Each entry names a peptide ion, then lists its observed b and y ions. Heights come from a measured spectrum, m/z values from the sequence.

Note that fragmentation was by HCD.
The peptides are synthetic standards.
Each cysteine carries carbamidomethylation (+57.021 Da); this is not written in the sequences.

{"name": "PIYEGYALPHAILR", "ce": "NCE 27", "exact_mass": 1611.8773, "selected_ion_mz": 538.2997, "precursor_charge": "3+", "data": [[175.119, 7, "y1+"], [211.144, 72, "b2+"], [288.203, 5, "y2+"], [305.195, 8, "y5++"], [353.722, 72, "y6++"], [374.207, 13, "b3+"], [401.287, 7, "y3+"], [410.264, 7, "y7++"], [445.782, 5, "y8++"], [472.324, 16, "y4+"], [503.250, 10, "b4+"], [527.314, 7, "y9++"], [555.825, 36, "y10++"], [560.271, 3, "b5+"], [571.287, 4, "b10++"], [606.806, 2, "b11++"], [609.383, 10, "y5+"], [620.346, 24, "y11++"], [701.878, 100, "y12++"], [706.436, 80, "y6+"], [723.335, 5, "b6+"], [758.420, 12, "y13++"], [794.372, 13, "b7+"], [819.520, 11, "y7+"], [890.557, 11, "y8+"], [907.456, 4, "b8+"], [1053.620, 1, "y9+"], [1110.642, 7, "y10+"], [1239.684, 2, "y11+"]]}

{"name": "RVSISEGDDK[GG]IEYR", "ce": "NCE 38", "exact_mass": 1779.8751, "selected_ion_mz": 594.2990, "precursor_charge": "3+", "data": [[175.119, 27, "y1+"], [256.177, 5, "b2+"], [338.182, 80, "y2+"], [343.209, 18, "b3+"], [411.727, 3, "y5++"], [456.293, 31, "b4+"], [467.225, 80, "y3+"], [469.241, 1, "y6++"], [526.754, 1, "y7++"], [543.325, 30, "b5+"], [580.309, 100, "y4+"], [601.294, 2, "b10++"], [672.367, 26, "b6+"], [729.389, 15, "b7+"], [822.447, 16, "y5+"], [844.416, 33, "b8+"], [937.474, 12, "y6+"], [959.443, 34, "b9+"], [1052.501, 7, "y7+"], [1109.522, 9, "y8+"], [1201.581, 1, "b10+"], [1238.565, 2, "y9+"], [1325.597, 1, "y10+"]]}

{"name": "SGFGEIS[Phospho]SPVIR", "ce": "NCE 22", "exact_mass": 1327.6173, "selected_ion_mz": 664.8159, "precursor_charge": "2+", "data": [[175.119, 34, "y1+"], [288.203, 9, "y2+"], [292.129, 41, "b3+"], [349.151, 20, "b4+"], [478.193, 65, "b5+"], [484.324, 38, "y4+"], [519.255, 18, "y9++"], [571.356, 46, "y5+"], [591.277, 41, "b6+"], [592.789, 78, "y10++"], [621.300, 20, "y11++"], [738.355, 100, "y6+"], [845.308, 7, "b8+"], [851.439, 57, "y7+"], [980.481, 17, "y8+"], [1037.503, 71, "y9+"], [1154.513, 8, "b11+"]]}

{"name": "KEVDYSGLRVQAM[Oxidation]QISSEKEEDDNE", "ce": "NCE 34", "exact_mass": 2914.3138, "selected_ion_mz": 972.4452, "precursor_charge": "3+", "data": [[148.060, 33, "y1+"], [258.145, 100, "b2+"], [262.103, 39, "y2+"], [357.213, 94, "b3+"], [472.240, 89, "b4+"], [524.775, 17, "b9++"], [635.304, 33, "b5+"], [638.338, 22, "b11++"], [673.857, 28, "b12++"], [722.336, 17, "b6+"], [747.375, 39, "b13++"], [811.404, 56, "b14++"], [867.946, 44, "b15++"], [878.337, 44, "y7+"], [911.462, 17, "b16++"], [1019.499, 39, "b18++"], [1048.542, 17, "b9+"], [1094.412, 22, "y9+"], [1141.016, 11, "y20++"], [1181.444, 33, "y10+"], [1222.548, 17, "y21++"]]}